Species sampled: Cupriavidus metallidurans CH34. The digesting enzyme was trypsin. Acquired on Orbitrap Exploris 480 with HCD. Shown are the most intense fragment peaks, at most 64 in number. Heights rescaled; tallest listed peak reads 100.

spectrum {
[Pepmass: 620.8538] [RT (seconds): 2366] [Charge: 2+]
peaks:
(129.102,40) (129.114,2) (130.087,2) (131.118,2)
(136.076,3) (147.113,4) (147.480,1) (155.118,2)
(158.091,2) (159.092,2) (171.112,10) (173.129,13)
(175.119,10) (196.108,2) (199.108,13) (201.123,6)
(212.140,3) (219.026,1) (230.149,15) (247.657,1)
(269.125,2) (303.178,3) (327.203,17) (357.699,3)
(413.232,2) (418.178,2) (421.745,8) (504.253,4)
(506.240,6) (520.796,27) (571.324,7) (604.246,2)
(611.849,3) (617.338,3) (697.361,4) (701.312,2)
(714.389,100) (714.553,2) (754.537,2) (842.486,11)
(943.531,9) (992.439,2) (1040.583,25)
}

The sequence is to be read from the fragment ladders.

The precursor appears at m/z 620.8538 with charge 2+; its neutral mass is 1239.693 Da.

From a start of water plus a proton (19.018), the y ions read from the C-terminal end:
y1 175.119: +156.101 = R
y2 303.178: +128.059 = Q
y4 504.253: +201.075 = tentatively N + S, order unknown
y5 617.338: +113.085 = L/I
y6 714.389: +97.051 = P
y7 842.486: +128.097 = K
y8 943.531: +101.045 = T
y9 1040.583: +97.052 = P
From the final y ion to the whole peptide (MH+): 200.12 = tentatively L/I + S, or T + V, order unknown

Putting the steps together: (200.12 Da)PTKPL(201.075 Da)QR. This is not a full sequence. Read L as L or I.

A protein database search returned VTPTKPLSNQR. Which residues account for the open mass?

VT weighs 200.116, for the gap of 200.12.
SN weighs 201.075, for the gap of 201.075.
Peptide mass: 1239.694 Da (calculated).

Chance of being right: 0.99
Annotation: y6 714.39, y9 2+ 520.80, y9 1040.58, PTK internal 327.20, TK internal 230.15, a2 173.13, TP internal 199.11, y7 842.49, y1 175.12, TP-CO internal 171.11, y8 943.53, y7 2+ 421.75, y10 2+ 571.32, b2 201.12, y4 504.25, y6-NH3 697.36, y6 2+ 357.70, precursor-H2O 2+ 611.85, y5 617.34, y2 303.18, TK-H2O internal 212.14, immonium R 129.11, y7-NH3 2+ 413.23, y1-NH3 158.09